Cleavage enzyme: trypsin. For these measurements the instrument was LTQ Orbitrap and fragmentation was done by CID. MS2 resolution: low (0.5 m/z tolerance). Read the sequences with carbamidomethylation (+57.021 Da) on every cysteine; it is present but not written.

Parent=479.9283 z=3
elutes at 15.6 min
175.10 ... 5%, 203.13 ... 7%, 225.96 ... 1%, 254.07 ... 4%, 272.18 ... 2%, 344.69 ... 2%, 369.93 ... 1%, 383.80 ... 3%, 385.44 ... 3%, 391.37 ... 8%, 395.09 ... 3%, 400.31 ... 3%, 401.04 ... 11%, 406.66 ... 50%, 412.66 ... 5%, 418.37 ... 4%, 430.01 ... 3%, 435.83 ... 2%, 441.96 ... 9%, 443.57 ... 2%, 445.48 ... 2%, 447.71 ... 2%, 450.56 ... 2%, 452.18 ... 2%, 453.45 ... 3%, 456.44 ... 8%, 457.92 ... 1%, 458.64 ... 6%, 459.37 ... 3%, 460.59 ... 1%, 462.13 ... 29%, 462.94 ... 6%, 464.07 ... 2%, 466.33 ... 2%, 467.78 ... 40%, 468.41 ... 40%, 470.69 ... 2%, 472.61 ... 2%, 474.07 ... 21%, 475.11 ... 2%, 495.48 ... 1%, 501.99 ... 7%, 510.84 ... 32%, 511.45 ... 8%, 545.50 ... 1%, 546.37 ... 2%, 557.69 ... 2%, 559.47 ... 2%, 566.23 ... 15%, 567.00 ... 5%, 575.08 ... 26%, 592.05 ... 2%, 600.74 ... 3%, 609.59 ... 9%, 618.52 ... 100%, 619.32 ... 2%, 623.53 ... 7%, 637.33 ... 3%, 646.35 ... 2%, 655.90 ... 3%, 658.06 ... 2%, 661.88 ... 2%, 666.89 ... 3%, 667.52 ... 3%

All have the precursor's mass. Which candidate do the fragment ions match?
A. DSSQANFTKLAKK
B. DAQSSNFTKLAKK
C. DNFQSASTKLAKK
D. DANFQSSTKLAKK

A
The number of matched b and y ions is 11 for A, 7 for B, 7 for C and 7 for D.

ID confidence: confident
Fragment ions: 175.10 is a2, 203.13 is b2, 401.04 is b4-NH3, 441.96 is y12(3+), 459.37 is y4, 474.07 is precursor-H2O(3+), 510.84 is y9(2+), 566.23 is y10-H2O(2+) or y10-NH3(2+), 575.08 is y10(2+), 609.59 is y11-H2O(2+), 618.52 is y11(2+), 661.88 is y12(2+)